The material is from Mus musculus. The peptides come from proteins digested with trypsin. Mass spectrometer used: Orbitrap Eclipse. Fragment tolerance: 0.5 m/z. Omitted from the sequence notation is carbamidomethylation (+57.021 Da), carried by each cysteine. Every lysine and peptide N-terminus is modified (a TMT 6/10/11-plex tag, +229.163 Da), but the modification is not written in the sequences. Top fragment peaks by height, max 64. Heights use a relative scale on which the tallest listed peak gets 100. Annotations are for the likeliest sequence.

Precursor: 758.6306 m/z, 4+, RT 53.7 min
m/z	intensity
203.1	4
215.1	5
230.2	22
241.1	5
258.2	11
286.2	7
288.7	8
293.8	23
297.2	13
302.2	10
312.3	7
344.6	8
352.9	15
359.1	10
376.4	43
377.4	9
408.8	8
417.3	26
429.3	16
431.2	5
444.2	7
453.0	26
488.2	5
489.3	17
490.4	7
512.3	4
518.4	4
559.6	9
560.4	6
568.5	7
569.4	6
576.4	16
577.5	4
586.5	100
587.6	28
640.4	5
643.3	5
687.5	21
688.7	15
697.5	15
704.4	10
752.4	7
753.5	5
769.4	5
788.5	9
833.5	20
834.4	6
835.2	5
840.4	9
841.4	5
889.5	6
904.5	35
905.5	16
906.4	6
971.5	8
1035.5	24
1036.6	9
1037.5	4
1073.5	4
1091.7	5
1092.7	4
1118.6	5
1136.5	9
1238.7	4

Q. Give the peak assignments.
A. 288.7 (b3++), 293.8 (y3++), 352.9 (b4++), 376.4 (y1), 377.4 (y1 iso1), 417.3 (b5++), 429.3 (b2), 453.0 (b6++), 489.3 (y2), 490.4 (y2 iso1), 568.5 (y3-H2O), 576.4 (b3), 577.5 (b3 iso1), 586.5 (y3), 587.6 (y3 iso1), 687.5 (y4), 697.5 (b10++), 704.4 (b4), 788.5 (y5), 833.5 (b5), 834.4 (b5 iso1), 889.5 (y6), 904.5 (b6), 905.5 (b6 iso1), 1035.5 (b7), 1036.6 (b7 iso1), 1091.7 (y8), 1092.7 (y8 iso1), 1118.6 (b8-H2O), 1136.5 (b8), 1238.7 (y9)

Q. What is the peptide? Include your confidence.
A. AQM[Oxidation]QEAMTQEVSDVFSDTTTPIK [0.99]